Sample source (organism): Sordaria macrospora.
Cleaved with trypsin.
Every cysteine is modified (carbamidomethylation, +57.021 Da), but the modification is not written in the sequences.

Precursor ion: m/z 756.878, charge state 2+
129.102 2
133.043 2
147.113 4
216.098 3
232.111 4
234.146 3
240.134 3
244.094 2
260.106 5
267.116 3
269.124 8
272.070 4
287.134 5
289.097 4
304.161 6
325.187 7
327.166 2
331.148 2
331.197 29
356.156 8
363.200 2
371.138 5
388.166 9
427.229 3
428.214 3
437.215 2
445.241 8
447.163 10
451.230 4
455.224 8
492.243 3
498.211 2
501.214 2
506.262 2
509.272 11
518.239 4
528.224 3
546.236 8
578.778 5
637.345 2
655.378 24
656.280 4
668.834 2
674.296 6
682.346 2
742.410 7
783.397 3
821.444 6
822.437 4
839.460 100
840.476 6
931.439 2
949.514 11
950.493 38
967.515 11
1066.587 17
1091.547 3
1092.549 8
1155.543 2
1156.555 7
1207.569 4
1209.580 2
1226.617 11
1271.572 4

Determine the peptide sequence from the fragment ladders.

Precursor: m/z 756.878; charge: 2+; neutral mass: 1511.741 Da.

Reading from the C-terminal end, the y series starts at water plus a proton (19.018):
y1 147.113: +128.095 = K
y2 234.146: +87.033 = S
y3 331.197: +97.051 = P
y4 445.241: +114.044 = N
y6 655.378: +210.137 = a gap that could be L/I + P
y7 742.410: +87.032 = S
y8 839.460: +97.050 = P
y9 967.515: +128.055 = Q
y10 1066.587: +99.072 = V
y11 1226.617: +160.030 = C(+57.02)
End of the y ladder to MH+: 286.13 = residues not identified by this step

Here is the b series, read from the N-terminus and starting from a proton (1.007):
b? 287.134: +286.127 = residues not identified by this step
b? 447.163: +160.029 = C(+57.02)
b? 546.236: +99.073 = V
b? 674.296: +128.060 = Q

These steps get as far as <gap 286.127>CVQPS<gap 210.137>NPSK, leaving the gaps open.

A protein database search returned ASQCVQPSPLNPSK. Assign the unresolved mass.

ASQ accounts for the 286.127 gap (calc. 286.128).
PL accounts for the 210.137 gap (calc. 210.137).
Whole peptide: calculated 1511.740 Da, measured 1511.741.

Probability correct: 0.99
Assigned peaks:
147.113  y1
234.146  y2
331.197  y3
445.241  y4
655.378  y6
742.410  y7
839.460  y8
967.515  y9
1066.587  y10
1226.617  y11
287.134  b3
447.163  b4
546.236  b5
674.296  b6
129.102  y1-H2O
427.229  y4-H2O
428.214  y4-NH3
363.200  y7-NH3++
821.444  y8-H2O
822.437  y8-NH3
949.514  y9-H2O
950.493  y9-NH3
1209.580  y11-NH3
668.834  y12-H2O++
269.124  b3-H2O
528.224  b5-H2O
656.280  b6-H2O
518.239  a5
216.098  internal SQ
232.111  internal CV-CO
260.106  internal CV
289.097  internal QC
325.187  internal VQP
388.166  internal QCV
509.272  internal PSPLN
133.043  immonium C(cam)